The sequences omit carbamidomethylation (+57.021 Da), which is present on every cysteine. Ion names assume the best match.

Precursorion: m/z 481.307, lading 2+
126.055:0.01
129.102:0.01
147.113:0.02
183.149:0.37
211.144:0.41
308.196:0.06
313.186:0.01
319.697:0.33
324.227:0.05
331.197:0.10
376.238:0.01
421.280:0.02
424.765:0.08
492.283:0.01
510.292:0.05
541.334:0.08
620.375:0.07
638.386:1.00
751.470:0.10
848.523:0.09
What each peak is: y1 147.113 | y3 331.197 | y5 541.334 | y6 638.386 | y6++ 319.697 | y7 751.470 | y7++ 376.238 | y8 848.523 | y8++ 424.765 | b2 211.144 | b3 324.227 | b4 421.280 | y1-H2O 129.102 | y3-H2O 313.186 | y6-H2O 620.375 | a2 183.149 | internal PIP 308.196 | internal PPLPS 492.283
Leading candidate: IPIPPLPSK (firm)
Modifications: none; Cleavages seen: 6 of 8; Protein match: Developmental pluripotency-associated protein 4 (DPPA4, Q7L190); Location: 79-87; Taxon: Homo sapiens; Stretches of unproven order: P5-L6, P7-S8

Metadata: Taxon: Homo sapiens. The digesting enzyme was trypsin. The technique used to fragment the peptides was HCD.